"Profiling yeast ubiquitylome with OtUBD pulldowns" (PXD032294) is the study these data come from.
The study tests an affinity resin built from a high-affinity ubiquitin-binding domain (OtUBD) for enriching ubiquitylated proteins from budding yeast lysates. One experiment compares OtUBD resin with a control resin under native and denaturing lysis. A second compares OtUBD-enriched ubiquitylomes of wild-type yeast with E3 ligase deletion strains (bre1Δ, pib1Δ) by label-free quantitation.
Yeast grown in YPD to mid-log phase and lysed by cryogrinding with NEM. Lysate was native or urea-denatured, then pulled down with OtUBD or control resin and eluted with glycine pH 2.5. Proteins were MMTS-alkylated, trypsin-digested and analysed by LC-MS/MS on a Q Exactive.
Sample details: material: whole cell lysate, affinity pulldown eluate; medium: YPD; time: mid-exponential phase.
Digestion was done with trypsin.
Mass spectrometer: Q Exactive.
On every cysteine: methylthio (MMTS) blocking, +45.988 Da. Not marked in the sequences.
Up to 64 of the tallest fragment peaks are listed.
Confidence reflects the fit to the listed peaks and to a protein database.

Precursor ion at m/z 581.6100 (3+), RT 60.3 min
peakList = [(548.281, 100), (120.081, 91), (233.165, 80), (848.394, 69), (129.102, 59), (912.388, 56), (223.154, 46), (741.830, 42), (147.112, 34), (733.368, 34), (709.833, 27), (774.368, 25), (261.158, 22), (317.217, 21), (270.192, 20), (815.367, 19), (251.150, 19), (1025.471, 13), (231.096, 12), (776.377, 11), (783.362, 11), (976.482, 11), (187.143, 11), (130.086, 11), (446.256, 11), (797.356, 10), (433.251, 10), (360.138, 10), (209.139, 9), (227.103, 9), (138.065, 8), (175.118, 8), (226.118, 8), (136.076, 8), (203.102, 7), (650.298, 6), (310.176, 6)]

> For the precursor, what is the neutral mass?
It comes to 1741.808 Da, via (m/z − 1.00728) × 3.

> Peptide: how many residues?
15 residues.

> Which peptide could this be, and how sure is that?
IFTEEM(+15.99)KN(+0.98)GTEEGLK
Chance of being right: 99%
Runners-up: none

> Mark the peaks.
120.081: immonium F, 129.102: y1-H2O, 130.086: y1-NH3, 147.112: y1, 203.102: TE-CO internal, 231.096: TE internal, 233.165: a2, 261.158: b2, 317.217: y3, 360.138: TEE internal, 446.256: y4, 709.833: y13-CH4SO^2+, 733.368: y7, 741.830: y13^2+, 783.362: y14-CH4SO^2+, 815.367: y14^2+, 848.394: y8, 976.482: y9

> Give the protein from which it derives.
Glutamate--tRNA ligase, cytoplasmic (GUS1, P46655), residues 326 to 340.

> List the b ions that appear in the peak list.
b2.

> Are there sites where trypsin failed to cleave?
Missed cleavage count: 1; located after K7.